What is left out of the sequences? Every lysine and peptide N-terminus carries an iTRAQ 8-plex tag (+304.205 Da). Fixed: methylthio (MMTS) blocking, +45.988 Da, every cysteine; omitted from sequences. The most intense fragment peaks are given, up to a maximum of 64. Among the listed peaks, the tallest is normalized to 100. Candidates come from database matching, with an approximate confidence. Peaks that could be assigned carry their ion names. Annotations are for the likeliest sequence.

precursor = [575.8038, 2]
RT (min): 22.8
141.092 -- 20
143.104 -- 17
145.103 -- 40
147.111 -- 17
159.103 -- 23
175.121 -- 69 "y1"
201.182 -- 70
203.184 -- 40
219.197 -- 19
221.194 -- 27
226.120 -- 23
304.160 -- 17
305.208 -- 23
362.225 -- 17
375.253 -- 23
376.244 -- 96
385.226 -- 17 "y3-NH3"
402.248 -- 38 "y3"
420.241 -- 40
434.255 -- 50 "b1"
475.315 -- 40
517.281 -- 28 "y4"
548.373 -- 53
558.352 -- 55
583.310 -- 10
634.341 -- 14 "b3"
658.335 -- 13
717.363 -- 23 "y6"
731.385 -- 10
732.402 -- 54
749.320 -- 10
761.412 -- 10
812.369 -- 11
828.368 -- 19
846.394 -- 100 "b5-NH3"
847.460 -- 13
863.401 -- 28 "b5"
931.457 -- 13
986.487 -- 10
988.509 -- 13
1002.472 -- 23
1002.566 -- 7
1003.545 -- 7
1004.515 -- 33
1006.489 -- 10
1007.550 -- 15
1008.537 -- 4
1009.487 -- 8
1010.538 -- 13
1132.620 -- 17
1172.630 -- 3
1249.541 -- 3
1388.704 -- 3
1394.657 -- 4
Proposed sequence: EAEDNIR
Match confidence: 90%
Other contenders: none found
Modifications: only the fixed ones
Formula: C40[13C]7H79N14[15N]O18
Theoretical neutral mass: 1149.5933 Da
Mass error: -0.2 ppm
Share of listed intensity explained: 27%
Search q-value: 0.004
Protein: Prefoldin subunit 1 (PFDN1, O60925)
Location: 107-113
Neutral mass: 1149.593 Da
Stretches of unproven order: A2-E3

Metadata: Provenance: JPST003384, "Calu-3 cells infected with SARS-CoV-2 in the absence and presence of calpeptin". The sample comes from Homo sapiens. Conditions of this sample: strain: Calu-3; material: cells. Enzymatic digestion was performed using trypsin. Tandem mass spectra were obtained on TripleTOF 5600.